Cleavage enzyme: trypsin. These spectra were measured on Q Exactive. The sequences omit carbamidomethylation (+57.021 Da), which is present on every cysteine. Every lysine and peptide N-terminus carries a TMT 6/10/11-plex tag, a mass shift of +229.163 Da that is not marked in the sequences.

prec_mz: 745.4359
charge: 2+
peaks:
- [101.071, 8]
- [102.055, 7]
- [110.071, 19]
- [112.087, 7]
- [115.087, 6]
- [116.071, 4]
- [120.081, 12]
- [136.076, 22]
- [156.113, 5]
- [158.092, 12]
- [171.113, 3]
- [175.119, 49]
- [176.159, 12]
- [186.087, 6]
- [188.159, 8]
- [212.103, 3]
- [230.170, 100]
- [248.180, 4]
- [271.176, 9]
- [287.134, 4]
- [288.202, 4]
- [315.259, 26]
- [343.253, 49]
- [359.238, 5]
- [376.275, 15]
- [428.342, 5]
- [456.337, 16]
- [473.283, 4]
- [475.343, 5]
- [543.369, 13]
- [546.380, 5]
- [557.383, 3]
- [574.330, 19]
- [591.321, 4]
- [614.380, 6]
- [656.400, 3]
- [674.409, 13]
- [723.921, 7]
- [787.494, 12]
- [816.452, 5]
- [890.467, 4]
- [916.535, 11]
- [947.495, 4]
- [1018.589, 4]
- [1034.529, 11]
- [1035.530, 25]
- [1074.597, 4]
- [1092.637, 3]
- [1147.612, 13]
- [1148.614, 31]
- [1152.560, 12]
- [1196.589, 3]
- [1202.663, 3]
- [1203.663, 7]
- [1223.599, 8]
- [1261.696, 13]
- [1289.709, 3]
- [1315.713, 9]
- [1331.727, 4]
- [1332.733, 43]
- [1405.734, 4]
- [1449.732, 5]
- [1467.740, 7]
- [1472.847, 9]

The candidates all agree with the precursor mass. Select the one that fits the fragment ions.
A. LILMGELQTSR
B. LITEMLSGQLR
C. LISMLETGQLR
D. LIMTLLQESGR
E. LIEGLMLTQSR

(C)
Ion matches (b and y): 5 for A, 10 for B, 16 for C, 5 for D and 5 for E.

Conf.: 99%
Peak assignments: 175.119 y1, 288.202 y2, 473.283 y4, 574.330 y5, 816.452 y7, 947.495 y8, 1034.529 y9, 1147.612 y10, 343.253 b1, 456.337 b2, 543.369 b3, 674.409 b4, 787.494 b5, 916.535 b6, 1074.597 b8, 1202.663 b9, 158.092 y1-NH3, 271.176 y2-NH3, 656.400 b4-H2O, 315.259 a1, 428.342 a2, 287.134 int(TGQ), 101.071 Q immonium, 102.055 E immonium, 112.087 R-NH3 immonium, 230.170 whole tag